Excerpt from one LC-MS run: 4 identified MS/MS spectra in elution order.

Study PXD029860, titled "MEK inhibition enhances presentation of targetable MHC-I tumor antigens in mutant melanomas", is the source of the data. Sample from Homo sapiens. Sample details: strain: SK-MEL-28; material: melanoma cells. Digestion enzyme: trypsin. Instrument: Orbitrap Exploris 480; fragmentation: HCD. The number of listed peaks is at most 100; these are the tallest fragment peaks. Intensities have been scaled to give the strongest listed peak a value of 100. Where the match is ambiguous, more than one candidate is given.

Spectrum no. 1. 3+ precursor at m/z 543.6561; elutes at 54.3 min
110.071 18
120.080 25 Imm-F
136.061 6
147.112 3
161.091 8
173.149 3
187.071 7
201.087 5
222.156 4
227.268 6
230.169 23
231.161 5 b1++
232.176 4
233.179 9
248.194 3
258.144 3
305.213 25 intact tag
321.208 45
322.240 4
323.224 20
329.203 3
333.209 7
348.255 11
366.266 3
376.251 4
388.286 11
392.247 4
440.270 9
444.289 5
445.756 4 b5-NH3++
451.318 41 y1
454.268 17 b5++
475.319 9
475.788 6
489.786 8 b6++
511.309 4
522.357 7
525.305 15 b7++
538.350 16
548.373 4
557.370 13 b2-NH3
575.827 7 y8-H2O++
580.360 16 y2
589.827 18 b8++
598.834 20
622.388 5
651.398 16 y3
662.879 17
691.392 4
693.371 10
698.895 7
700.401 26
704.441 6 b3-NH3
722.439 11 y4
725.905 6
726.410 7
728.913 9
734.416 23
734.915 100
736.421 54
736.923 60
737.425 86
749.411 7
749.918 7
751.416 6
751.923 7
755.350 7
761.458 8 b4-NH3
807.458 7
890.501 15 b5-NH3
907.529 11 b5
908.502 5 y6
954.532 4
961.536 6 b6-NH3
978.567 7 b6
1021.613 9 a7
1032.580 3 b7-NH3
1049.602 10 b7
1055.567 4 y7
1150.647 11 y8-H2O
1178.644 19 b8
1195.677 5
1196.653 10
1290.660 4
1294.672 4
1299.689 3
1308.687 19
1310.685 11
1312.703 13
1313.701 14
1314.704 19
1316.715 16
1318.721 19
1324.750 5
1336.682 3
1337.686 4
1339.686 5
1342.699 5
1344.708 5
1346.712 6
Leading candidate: [TMTpro]-RIFGEAAEK[TMTpro]
Confidence: almost certain, 99%
Mods: a TMTpro tag on the N-terminus and a TMTpro tag on K9
Mass error: -4.8 ppm
Organism: Homo sapiens

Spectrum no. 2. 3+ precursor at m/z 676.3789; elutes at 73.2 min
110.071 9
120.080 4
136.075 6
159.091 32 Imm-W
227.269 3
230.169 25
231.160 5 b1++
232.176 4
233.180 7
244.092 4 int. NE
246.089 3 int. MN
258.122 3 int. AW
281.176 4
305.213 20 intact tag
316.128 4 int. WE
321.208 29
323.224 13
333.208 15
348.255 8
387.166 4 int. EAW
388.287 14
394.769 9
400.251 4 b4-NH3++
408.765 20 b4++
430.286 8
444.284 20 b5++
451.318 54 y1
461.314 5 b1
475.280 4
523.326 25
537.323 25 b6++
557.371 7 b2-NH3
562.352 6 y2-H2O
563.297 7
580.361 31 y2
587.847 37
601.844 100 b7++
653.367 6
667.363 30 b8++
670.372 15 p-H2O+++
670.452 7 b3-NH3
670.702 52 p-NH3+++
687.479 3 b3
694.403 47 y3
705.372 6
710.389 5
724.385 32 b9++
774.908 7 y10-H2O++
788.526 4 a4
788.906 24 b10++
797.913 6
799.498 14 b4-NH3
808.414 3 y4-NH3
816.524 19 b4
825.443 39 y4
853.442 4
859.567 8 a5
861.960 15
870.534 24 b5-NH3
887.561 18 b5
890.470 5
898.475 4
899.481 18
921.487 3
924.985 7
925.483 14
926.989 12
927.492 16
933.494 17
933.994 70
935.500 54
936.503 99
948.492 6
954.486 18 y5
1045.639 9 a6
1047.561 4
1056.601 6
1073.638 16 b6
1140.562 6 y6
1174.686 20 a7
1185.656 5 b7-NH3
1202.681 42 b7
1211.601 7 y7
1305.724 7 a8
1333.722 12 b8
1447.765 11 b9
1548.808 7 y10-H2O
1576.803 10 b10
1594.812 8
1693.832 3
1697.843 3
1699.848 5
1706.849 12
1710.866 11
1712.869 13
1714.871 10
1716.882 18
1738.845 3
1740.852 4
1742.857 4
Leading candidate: [TMTpro]-RILEAWEMNEK[TMTpro]
Confidence: almost certain, 99%
Mods: a TMTpro tag on the N-terminus and a TMTpro tag on K11
Mass error: -0.9 ppm
Organism: Homo sapiens

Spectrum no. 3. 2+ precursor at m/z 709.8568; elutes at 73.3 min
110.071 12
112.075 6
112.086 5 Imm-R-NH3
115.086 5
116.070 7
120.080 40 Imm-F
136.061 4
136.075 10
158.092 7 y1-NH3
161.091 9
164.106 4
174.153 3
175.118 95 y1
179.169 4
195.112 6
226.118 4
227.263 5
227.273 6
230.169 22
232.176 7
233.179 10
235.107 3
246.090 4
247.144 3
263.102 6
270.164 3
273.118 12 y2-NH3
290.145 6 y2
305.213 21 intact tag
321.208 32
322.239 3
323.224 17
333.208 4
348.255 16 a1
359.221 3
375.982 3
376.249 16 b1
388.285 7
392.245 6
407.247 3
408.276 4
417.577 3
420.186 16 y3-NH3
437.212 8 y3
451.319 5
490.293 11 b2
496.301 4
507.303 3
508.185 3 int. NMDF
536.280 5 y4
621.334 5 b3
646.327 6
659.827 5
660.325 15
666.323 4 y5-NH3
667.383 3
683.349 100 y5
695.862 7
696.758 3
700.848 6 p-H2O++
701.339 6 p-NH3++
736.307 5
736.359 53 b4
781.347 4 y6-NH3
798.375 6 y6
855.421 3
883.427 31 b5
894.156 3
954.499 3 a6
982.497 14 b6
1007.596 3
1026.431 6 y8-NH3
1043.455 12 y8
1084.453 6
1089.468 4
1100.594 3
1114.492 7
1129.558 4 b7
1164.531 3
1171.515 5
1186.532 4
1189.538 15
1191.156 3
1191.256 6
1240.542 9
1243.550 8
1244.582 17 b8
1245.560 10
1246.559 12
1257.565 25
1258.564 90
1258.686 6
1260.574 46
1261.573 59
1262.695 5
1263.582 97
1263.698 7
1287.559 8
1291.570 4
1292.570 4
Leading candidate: [TMTpro]-ANMDFVFDR
Confidence: almost certain, 99%
Mods: a TMTpro tag on the N-terminus
Mass error: +0.4 ppm
Organism: Homo sapiens

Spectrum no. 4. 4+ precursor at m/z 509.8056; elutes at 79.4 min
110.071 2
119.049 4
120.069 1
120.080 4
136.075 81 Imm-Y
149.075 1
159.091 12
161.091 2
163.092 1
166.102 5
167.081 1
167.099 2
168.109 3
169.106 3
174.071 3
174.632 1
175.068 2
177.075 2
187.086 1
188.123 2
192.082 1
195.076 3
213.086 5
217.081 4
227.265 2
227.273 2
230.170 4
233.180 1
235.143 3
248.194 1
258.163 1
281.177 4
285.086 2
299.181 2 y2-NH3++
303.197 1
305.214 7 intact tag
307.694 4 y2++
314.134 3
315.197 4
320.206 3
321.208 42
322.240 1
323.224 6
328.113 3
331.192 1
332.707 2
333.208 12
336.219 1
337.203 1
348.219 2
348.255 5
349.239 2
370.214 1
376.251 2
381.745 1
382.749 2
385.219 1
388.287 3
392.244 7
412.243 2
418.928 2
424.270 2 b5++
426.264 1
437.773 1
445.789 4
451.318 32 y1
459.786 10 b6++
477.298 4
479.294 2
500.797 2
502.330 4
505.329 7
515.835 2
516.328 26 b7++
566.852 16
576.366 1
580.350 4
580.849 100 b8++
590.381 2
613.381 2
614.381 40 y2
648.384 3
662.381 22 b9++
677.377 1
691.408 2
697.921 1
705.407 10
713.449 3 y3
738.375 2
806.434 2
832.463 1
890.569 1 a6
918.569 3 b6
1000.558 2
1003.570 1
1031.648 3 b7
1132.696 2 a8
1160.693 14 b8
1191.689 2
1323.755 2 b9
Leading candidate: [TMTpro]-RTIATALEYVYK[TMTpro]
Confidence: almost certain, 99%
Mods: a TMTpro tag on the N-terminus and a TMTpro tag on K12
Mass error: -1.5 ppm
Organism: Homo sapiens